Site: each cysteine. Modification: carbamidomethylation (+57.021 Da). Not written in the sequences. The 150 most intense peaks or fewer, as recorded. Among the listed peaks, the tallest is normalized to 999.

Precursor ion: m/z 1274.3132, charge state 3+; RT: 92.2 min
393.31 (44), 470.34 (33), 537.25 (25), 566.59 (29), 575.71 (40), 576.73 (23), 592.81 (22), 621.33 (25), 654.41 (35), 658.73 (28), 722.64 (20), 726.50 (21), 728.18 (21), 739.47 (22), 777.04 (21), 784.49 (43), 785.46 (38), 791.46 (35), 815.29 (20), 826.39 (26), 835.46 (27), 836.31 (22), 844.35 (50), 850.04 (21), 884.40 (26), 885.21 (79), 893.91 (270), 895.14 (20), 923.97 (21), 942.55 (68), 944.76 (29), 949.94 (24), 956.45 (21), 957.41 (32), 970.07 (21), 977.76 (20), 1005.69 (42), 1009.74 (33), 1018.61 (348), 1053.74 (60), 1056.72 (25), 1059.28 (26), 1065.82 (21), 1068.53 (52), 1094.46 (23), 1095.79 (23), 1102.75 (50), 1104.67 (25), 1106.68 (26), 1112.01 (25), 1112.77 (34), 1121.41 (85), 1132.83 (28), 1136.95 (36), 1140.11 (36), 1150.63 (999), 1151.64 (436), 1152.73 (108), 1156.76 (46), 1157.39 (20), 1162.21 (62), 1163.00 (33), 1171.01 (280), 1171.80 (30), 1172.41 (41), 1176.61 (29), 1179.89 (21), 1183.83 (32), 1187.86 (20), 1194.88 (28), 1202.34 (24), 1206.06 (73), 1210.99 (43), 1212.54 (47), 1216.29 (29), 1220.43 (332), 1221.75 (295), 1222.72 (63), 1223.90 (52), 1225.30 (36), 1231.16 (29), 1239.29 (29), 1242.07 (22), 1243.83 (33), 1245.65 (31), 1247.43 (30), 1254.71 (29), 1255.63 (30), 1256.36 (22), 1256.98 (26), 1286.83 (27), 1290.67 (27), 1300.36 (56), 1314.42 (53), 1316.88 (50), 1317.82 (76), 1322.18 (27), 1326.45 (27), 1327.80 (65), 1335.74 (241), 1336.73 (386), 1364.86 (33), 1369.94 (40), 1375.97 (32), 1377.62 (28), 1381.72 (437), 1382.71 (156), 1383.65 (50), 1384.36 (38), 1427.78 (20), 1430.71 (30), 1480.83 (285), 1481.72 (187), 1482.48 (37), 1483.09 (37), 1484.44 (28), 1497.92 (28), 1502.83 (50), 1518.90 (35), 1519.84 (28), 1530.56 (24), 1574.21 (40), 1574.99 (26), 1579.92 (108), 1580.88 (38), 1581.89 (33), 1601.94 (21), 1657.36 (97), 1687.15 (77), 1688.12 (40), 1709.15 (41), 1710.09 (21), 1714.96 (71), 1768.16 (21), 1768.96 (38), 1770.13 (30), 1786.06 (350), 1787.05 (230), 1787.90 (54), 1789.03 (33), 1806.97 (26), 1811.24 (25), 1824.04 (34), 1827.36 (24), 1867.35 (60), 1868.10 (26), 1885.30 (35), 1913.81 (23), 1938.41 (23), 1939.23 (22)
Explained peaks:
- y3 +FAR, 393.31
- y6 +YID, 784.49
- y10, 1150.63
- y11 +A, 1221.75
- y12 +C, 1381.72
- y13 +V, 1480.83
- y14 +V, 1579.92
- b9, 1102.75
- b11 +TL, 1316.88
- b13 +N(+0.98)A, 1502.83
- b16++ +ANV, 893.91
- b21++, 1121.41
- b22++ +V, 1171.01
- b23++ +V, 1220.43
- b25++ +CA, 1335.74
- b31++, 1657.36
- b32++ +D, 1714.96
- b16-H2O, 1768.96
- y10 isotope, 1151.64
- y11 isotope, 1222.72
- y12 isotope, 1382.71
- y13 isotope, 1481.72
- y14 isotope, 1580.88
- b16-H2O isotope, 1770.13
Candidate peptides:
#1 KKCLGELICTLN(+0.98)AANVPAGTEVVCAPPTAYIDFAR (confidence 0.35)
#2 KKCLGELICTLNAAN(+0.98)VPAGTEVVCAPPTAYIDFAR (confidence 0.35)
#3 KKCLGELICTLNAANVPAGTEVVCAPPTAYIDFAR with an M+1 precursor (confidence 0.15)
From protein: Triosephosphate isomerase (Tpi1, P17751)
Protein positions: 19-53
Precursor neutral mass: 3819.918 Da

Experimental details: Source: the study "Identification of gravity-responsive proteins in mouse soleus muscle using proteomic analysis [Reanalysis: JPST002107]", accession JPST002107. Biological source: Mus musculus. Enzymatic digestion was performed using trypsin. These are CID spectra acquired on LTQ Orbitrap Elite. Fragment m/z values are accurate only to about 0.5.